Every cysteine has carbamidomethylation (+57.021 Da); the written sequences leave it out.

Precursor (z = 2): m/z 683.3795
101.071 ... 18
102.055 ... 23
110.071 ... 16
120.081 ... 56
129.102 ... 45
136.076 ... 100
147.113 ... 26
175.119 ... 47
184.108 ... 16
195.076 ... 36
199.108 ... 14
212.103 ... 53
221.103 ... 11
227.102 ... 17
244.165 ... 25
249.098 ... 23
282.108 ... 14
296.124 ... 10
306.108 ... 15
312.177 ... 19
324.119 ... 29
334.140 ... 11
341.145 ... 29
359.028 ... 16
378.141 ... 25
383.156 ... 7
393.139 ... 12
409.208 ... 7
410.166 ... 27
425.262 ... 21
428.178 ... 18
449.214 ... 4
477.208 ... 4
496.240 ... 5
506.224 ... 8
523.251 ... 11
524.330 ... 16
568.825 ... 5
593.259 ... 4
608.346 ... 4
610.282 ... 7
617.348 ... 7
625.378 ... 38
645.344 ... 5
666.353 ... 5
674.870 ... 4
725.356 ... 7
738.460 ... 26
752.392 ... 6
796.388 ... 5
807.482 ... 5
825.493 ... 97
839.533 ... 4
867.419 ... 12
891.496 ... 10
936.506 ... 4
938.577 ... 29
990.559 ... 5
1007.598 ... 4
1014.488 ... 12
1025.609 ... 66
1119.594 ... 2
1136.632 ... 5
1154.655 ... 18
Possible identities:
1) NPESISLTVLHR (0.99)
Theoretical neutral mass: 1364.7412 Da | Explained intensity: 58% | Bond coverage: 10 of 11 | Neutral mass: 1364.744 Da
Ion assignments: 825.493 is y7, 1025.609 is y9, 212.103 is b2, 175.119 is y1, 625.378 is y5, 195.076 is b2-NH3, 324.119 is b3-NH3, 341.145 is b3, 938.577 is y8, 410.166 is b4-H2O, 738.460 is y6, 102.055 is Imm-E, 425.262 is y3, 312.177 is y2, 428.178 is b4, 1154.655 is y10, 227.102 is int. PE, 110.071 is Imm-H, 184.108 is a2, 524.330 is y4, 199.108 is int. PE-CO, 523.251 is b5-H2O, 610.282 is b6-H2O, 617.348 is y11-H2O^2+, 1136.632 is y10-H2O, 807.482 is y7-H2O, 568.825 is y10-H2O^2+, 674.870 is p-NH3^2+, 608.346 is y5-NH3, 1007.598 is y9-H2O

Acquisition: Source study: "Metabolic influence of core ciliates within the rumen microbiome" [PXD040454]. The origin of the sample is Capra hircus. Recorded for this sample: material: rumen fluid. The peptides result from digestion with trypsin. Data acquired on Q Exactive HF.